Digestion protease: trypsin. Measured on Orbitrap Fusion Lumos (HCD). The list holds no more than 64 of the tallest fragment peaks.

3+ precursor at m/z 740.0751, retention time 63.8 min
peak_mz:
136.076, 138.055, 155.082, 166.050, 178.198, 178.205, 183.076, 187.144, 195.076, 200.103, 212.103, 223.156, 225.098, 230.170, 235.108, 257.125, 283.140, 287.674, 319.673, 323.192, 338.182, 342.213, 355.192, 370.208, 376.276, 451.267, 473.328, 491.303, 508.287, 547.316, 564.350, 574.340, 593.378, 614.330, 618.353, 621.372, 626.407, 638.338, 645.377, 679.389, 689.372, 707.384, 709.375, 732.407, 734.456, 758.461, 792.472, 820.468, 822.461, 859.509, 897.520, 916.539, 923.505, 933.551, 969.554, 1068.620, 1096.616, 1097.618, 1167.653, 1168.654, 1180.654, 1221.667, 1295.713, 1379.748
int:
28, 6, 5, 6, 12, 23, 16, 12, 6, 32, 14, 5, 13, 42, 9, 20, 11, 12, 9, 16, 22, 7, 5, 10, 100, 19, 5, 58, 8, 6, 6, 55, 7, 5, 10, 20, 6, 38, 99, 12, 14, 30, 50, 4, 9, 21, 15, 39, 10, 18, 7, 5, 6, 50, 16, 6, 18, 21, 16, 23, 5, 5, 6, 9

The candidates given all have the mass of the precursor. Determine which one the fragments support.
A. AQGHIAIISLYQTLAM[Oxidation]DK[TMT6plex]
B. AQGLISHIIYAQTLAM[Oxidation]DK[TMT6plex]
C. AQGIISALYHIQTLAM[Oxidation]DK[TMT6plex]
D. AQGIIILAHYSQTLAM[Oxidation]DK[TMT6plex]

AQGLISHIIYAQTLAM[Oxidation]DK[TMT6plex], candidate B. Matched b and y ion counts: 12 for A, 17 for B, 13 for C and 13 for D.

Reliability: 99%
Labelled peaks: 376.276 y1 | 491.303 y2 | 638.338 y3 | 319.673 y3 2+ | 709.375 y4 | 355.192 y4 2+ | 822.461 y5 | 923.505 y6 | 200.103 b2 | 257.125 b3 | 370.208 b4 | 707.384 b7 | 820.468 b8 | 933.551 b9 | 1096.616 b10 | 1167.653 b11 | 1295.713 b12 | 574.340 y3-CH4SO | 287.674 y3-CH4SO 2+ | 645.377 y4-CH4SO | 323.192 y4-CH4SO 2+ | 758.461 y5-CH4SO | 859.509 y6-CH4SO | 1221.667 y9-CH4SO | 183.076 b2-NH3 | 689.372 b7-H2O | 342.213 a4 | 679.389 a7 | 792.472 a8 | 1068.620 a10 | 225.098 int. SH | 235.108 int. YA | 338.182 int. ISH | 451.267 int. LISH | 136.076 imm(Y) | 230.170 tag ion | 1097.618 b10 isotope